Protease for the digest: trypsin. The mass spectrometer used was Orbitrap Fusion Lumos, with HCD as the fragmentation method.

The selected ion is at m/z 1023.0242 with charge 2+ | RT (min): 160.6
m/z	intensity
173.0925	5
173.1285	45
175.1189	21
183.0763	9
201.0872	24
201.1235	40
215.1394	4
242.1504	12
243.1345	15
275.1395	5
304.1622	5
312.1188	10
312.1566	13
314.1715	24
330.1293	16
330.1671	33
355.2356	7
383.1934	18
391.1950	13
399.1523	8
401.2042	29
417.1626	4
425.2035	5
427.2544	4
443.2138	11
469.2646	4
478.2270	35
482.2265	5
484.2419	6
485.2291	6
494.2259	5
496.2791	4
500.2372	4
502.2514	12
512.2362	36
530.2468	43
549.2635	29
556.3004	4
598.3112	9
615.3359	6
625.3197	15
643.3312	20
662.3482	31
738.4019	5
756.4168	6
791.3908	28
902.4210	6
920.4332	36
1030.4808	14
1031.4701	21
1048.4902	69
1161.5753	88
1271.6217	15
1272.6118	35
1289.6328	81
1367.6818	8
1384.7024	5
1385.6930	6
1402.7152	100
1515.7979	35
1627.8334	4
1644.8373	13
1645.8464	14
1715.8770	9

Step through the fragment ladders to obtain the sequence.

The precursor at m/z 1023.0242, charge 2+, has a neutral mass of 2044.034 Da.

y series (read from the C-terminus; start 19.018, water plus a proton):
y1 175.1189: +156.1011 = R
y2 304.1622: +129.0433 = E
y3 391.1950: +87.0328 = S
y4 478.2270: +87.0320 = S
y5 549.2635: +71.0365 = A
y6 662.3482: +113.0847 = L/I
y7 791.3908: +129.0426 = E
y8 920.4332: +129.0424 = E
y9 1048.4902: +128.0570 = Q
y10 1161.5753: +113.0851 = L/I
y11 1289.6328: +128.0575 = Q
y12 1402.7152: +113.0824 = L/I
y13 1515.7979: +113.0827 = L/I
y14 1644.8373: +129.0394 = E
y15 1715.8770: +71.0397 = A
MH+ - last y ion: 329.16 = residues left unassigned

Series: b; read from: N-terminus; start: a proton (1.007):
b2 201.1235: +200.1162 = a mass that would fit L/I + S, or T + V
b3 330.1671: +129.0436 = E
b4 401.2042: +71.0371 = A
b5 530.2468: +129.0426 = E
b6 643.3312: +113.0844 = L/I
b7 756.4168: +113.0856 = L/I

These steps get as far as (200.1162 Da)EAELLQLQEELASSER, leaving the gaps open. L = Leu or Ile.

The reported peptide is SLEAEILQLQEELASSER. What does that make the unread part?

- SL: calculated 200.116, observed 200.1162
Peptide mass: 2044.032 Da (calculated).

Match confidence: secure
Peak identities: 175.1189 (y(1)), 304.1622 (y(2)), 391.1950 (y(3)), 478.2270 (y(4)), 549.2635 (y(5)), 662.3482 (y(6)), 791.3908 (y(7)), 920.4332 (y(8)), 1048.4902 (y(9)), 1161.5753 (y(10)), 1289.6328 (y(11)), 1402.7152 (y(12)), 1515.7979 (y(13)), 1644.8373 (y(14)), 1715.8770 (y(15)), 201.1235 (b(2)), 330.1671 (b(3)), 401.2042 (b(4)), 530.2468 (b(5)), 643.3312 (b(6)), 756.4168 (b(7)), 902.4210 (y(8)-H2O), 1030.4808 (y(9)-H2O), 1031.4701 (y(9)-NH3), 1271.6217 (y(11)-H2O), 1272.6118 (y(11)-NH3), 1384.7024 (y(12)-H2O), 1385.6930 (y(12)-NH3), 1627.8334 (y(14)-NH3), 312.1566 (b(3)-H2O), 383.1934 (b(4)-H2O), 512.2362 (b(5)-H2O), 625.3197 (b(6)-H2O), 738.4019 (b(7)-H2O), 173.1285 (a(2)), 502.2514 (a(5)), 615.3359 (a(6)), 173.0925 (EA-CO internal), 183.0763 (EA-H2O internal), 201.0872 (EA internal), 215.1394 (LE-CO internal), 242.1504 (LQ internal), 243.1345 (LE internal), 312.1188 (EAE-H2O internal), 314.1715 (LEA internal), 330.1293 (EAE internal), 355.2356 (ILQ internal), 427.2544 (AEIL internal), 443.2138 (LEAE internal), 500.2372 (LQEE internal), 1645.8464 (y(14) iso1)